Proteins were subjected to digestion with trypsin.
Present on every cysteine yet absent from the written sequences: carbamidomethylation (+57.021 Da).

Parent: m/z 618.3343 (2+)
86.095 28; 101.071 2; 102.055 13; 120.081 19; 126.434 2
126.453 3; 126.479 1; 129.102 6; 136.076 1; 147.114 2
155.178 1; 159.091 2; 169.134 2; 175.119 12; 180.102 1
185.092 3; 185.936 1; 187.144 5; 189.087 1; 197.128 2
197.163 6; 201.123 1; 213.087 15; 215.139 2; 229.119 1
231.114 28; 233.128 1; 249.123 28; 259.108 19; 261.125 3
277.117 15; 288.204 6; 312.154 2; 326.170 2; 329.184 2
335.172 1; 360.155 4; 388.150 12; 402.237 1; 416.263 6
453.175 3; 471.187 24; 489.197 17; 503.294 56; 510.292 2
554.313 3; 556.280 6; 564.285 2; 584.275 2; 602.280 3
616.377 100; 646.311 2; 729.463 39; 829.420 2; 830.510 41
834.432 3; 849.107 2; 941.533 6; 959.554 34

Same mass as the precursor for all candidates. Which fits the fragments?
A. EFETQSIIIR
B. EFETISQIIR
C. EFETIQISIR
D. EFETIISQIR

EFETIISQIR, candidate D.

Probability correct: 99%
Ions assigned: 616.377 y5, 503.294 y4, 830.510 y7, 729.463 y6, 959.554 y8, 249.123 a2, 86.095 immonium L/I, 259.108 b2-H2O, 120.081 immonium F, 489.197 b4-H2O, 277.117 b2, 102.055 a1, 388.150 b3-H2O, 175.119 y1, 288.204 y2, 941.533 y8-H2O, 416.263 y3, 187.144 TI-CO internal, 602.280 b5-H2O, 101.071 immonium Q, 215.139 TI internal, 197.128 TI-H2O internal, 329.184 ISQ internal, 201.123 IS internal